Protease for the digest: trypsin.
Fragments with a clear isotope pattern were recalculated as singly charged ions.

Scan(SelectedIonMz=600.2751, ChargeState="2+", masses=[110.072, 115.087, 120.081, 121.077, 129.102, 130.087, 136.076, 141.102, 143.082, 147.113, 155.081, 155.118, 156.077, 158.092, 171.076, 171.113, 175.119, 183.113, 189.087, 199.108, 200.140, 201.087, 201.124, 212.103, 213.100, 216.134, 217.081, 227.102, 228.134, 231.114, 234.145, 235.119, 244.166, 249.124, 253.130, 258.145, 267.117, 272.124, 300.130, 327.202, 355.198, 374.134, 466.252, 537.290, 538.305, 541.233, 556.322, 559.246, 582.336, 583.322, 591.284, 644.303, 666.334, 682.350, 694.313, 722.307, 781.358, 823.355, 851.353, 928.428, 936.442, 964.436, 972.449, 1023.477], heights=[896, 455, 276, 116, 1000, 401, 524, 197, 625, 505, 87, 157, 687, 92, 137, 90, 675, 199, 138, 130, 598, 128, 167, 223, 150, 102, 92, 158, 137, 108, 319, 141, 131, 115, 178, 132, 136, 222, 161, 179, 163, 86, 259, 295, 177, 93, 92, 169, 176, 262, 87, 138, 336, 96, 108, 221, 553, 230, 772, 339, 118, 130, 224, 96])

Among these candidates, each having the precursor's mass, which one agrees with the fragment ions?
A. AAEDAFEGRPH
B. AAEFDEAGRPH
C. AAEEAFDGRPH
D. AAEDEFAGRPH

Answer: B
Matching the b and y ions to the spectrum gives 6 for A, 9 for B, 6 for C and 7 for D.

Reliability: very high, 99%
Peak labels: 110.072 H immonium | 115.087 a2+ | 120.081 F immonium | 143.082 b2+ | 156.077 y1+ | 235.119 y2-H2O+ | 253.130 y2+ | 272.124 b3+ | 466.252 y4+ | 537.290 y5+ | 666.334 y6+ | 781.358 y7+ | 928.428 y8+